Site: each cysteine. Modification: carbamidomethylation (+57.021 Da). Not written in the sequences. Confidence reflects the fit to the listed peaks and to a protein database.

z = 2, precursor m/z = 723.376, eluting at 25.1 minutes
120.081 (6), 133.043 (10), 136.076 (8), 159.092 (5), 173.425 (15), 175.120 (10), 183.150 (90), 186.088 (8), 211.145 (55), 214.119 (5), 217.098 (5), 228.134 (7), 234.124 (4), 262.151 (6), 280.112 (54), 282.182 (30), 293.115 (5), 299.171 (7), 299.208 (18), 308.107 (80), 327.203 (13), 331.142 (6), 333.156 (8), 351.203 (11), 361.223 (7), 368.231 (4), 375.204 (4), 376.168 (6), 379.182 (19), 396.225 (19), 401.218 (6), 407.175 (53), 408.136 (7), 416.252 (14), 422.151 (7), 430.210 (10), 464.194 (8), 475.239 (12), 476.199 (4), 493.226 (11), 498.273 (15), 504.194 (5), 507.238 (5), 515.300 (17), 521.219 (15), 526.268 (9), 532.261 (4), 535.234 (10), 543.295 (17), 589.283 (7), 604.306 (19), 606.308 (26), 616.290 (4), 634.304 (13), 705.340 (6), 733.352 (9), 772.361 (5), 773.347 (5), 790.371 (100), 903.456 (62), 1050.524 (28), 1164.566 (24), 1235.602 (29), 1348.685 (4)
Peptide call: PLANFIGENEVSR
Reliability: 99%
Mods: none
Theoretical neutral mass: 1444.7310 Da
Share of listed intensity explained: 53%
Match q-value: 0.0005
From protein: (thale cress) hypothetical protein (At2g35605, A0A178VYP2)
Order not fixed by the main ion series: N9-E10
Identified fragments:
175.12: y1
262.15: y2
361.22: y3
604.31: y5
733.35: y6
790.37: y7
903.46: y8
1050.52: y9
1164.57: y10
1235.60: y11
1348.69: y12
211.15: b2
282.18: b3
396.23: b4
543.30: b5
772.36: y7-H2O
773.35: y7-NH3
526.27: b5-NH3
183.15: a2
368.23: a4
515.30: a5
186.09: internal AN
299.17: internal LAN
333.16: internal ANF
375.20: internal NFI
120.08: immonium F

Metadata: Source organism: Arabidopsis thaliana. Sample conditions: strain: T87 cell line; material: cultured cells; genotype: stably expressing 3xFLAG-10xHis-NRPE1 and GFP; extract: anti-FLAG affinity purified Pol V complex; medium: JPL3 medium. The sample was digested using trypsin. These are HCD spectra acquired on Q Exactive.